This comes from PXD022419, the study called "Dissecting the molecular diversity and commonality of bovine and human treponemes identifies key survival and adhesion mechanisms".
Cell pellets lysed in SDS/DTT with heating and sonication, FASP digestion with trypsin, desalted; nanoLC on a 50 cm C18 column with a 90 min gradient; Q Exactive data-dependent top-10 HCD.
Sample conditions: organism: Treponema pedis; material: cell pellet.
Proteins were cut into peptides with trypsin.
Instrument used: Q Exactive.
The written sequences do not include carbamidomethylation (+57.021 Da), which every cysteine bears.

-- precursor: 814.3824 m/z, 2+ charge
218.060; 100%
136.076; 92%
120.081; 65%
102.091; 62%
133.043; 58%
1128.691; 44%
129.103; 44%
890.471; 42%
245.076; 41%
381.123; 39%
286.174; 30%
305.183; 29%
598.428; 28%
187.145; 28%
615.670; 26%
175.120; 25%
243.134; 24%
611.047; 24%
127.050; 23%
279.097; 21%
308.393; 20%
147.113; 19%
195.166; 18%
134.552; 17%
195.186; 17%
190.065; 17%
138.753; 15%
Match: CGYDELEEILTSAK [0.90]
Formula: C69H110N16O27S | Intensity explained: 54% | Cleavages seen: 5 of 13 | Neutral mass: 1626.750 Da | Order not shown by the fragments: C1-G2, D4-L6, E7-T11, S12-A13
Matched peaks:
218.060; 100% "b2"
136.076; 92% "immonium Y"
120.081; 65% "n/a"
102.091; 62% "n/a"
133.043; 58% "a1"
1128.691; 44% "n/a"
129.103; 44% "y1-H2O"
890.471; 42% "y8"
245.076; 41% "int(DE)"
381.123; 39% "b3"
286.174; 30% "n/a"
305.183; 29% "y3"
598.428; 28% "n/a"
187.145; 28% "n/a"
615.670; 26% "n/a"
175.120; 25% "n/a"
243.134; 24% "int(EL)"
611.047; 24% "n/a"
127.050; 23% "n/a"
279.097; 21% "int(YD)"
308.393; 20% "n/a"
147.113; 19% "y1"
195.166; 18% "n/a"
134.552; 17% "n/a"
195.186; 17% "n/a"
190.065; 17% "a2"
138.753; 15% "n/a"